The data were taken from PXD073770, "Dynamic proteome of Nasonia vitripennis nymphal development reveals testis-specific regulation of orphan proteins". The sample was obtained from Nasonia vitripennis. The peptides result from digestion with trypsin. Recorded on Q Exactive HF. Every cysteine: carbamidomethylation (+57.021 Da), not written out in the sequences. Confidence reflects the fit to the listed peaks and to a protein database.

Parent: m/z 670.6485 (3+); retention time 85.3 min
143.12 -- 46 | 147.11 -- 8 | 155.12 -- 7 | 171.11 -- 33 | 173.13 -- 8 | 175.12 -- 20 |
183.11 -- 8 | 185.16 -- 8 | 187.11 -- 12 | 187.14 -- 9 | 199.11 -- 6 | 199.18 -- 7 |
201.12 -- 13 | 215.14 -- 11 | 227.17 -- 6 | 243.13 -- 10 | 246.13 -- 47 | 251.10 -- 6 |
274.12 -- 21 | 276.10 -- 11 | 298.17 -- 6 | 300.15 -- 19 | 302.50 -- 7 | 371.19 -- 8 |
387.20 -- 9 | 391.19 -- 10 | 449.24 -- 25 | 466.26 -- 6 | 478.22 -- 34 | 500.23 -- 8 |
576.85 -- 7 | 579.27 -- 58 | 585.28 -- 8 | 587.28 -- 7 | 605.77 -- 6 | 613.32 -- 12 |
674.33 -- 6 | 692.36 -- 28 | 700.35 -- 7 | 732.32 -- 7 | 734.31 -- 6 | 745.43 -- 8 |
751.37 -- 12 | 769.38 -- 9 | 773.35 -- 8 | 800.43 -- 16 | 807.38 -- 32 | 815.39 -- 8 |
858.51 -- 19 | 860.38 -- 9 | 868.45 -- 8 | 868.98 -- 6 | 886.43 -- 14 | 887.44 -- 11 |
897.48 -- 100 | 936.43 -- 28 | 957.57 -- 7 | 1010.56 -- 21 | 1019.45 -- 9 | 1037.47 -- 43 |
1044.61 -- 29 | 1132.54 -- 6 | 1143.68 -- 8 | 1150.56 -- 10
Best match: GLEADVM[+15.9949]QLTEDLTSSER
Match probability: 99%
PTMs: oxidation on M7 | Molecular formula: C81H136N22O35S | Precursor error: -1.1 ppm | Intensity explained: 44% | Bonds covered: 14 of 17 | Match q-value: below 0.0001 | Measured neutral mass: 2008.924 Da
Fragment matches: 175.12 [y(1)], 391.19 [y(3)], 478.22 [y(4)], 579.27 [y(5)], 692.36 [y(6)], 807.38 [y(7)], 936.43 [y(8)], 1037.47 [y(9)], 1150.56 [y(10)], 171.11 [b(2)], 300.15 [b(3)], 371.19 [b(4)], 585.28 [b(6)], 732.32 [b(7)], 860.38 [b(8)], 1132.54 [y(10)-H2O], 143.12 [a(2)], 187.14 [LT-CO internal], 215.14 [LT internal], 243.13 [LE internal], 276.10 [M[+15.9949]Q internal]
Apparently also in the isolation window: CLIEALDAILPPSRPTDK, 3+, precursor 670.36. Ions: 147.11 [y(1)], 274.12 [b(2)], 387.20 [b(3)], 587.28 [b(5)], 800.43 [y(7)], 886.43 [b(8)], 897.48 [y(8)], 1010.56 [y(9)]